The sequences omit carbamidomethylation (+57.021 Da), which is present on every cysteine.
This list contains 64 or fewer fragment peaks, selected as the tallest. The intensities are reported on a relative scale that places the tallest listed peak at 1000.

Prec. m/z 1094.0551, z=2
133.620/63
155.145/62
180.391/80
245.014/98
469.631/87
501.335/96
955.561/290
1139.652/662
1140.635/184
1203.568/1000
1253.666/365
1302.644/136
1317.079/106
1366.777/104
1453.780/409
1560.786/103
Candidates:
1. ESTSSEISLNPSPVEEQLLK	very likely
Monoisotopic mass: 2186.0954 Da | Precursor mass error: +0.1 ppm | Bond coverage: 6 of 19 | From protein: Gamma-taxilin (LOC113499300, A0A7E5W4D6) | Position in protein: 550-569 | Organism: Trichoplusia ni | Order taken from the database: E1-I7, P11-S12, P13-E16, Q17-K20
Peak identities: 501.335 [y4]; 955.561 [y8]; 1139.652 [y10]; 1253.666 [y11]; 1366.777 [y12]; 1453.780 [y13]

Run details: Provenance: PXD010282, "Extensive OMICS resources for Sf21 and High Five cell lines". Species in the dataset: Spodoptera frugiperda and Trichoplusia ni. Proteins were subjected to digestion with trypsin. Peaks come from MaxQuant's processed lists, in which most multiply charged fragments are given as 1+.